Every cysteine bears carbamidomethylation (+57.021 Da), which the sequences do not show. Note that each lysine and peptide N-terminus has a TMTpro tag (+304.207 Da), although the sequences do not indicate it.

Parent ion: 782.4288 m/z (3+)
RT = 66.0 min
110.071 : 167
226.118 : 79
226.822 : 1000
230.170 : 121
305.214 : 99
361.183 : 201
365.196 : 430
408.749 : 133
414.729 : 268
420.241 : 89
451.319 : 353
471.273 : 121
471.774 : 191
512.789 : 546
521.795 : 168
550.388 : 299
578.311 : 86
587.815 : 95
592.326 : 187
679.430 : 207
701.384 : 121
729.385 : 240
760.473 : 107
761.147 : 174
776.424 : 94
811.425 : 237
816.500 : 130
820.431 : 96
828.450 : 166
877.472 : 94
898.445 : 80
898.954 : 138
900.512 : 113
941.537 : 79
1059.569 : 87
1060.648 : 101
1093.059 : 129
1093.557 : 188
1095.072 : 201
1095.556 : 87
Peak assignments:
mz,ion
512.789,b7-H2O 2+
365.196,b4 2+
451.319,y1
550.388,y2
414.729,b5 2+
729.385,b4
679.430,y3
592.326,b3
521.795,b7 2+
110.071,immonium H
828.450,b5
898.954,b13 2+ M+1
408.749,y4 2+
701.384,a4
471.273,b6 2+
305.214,whole tag
776.424,prec-H2O 3+
1059.569,y6
578.311,b8-H2O 2+
898.445,b13 2+
941.537,b6
Assignment: SAEHVLTMLNEHEVK
Match confidence: 99%
Could also be: -
PTMs: only the fixed ones
Calculated monoisotopic mass: 2344.2706 Da
Precursor mass error: -2.6 ppm
Intensity explained: 54%
Backbone bonds with an ion: 10 of 14
Precursor neutral mass: 2344.265 Da
Residues the ladder does not order: S1-E3, M8-L9, N10-E11

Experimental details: Cleaved with trypsin. Which instrument? Orbitrap Fusion Lumos.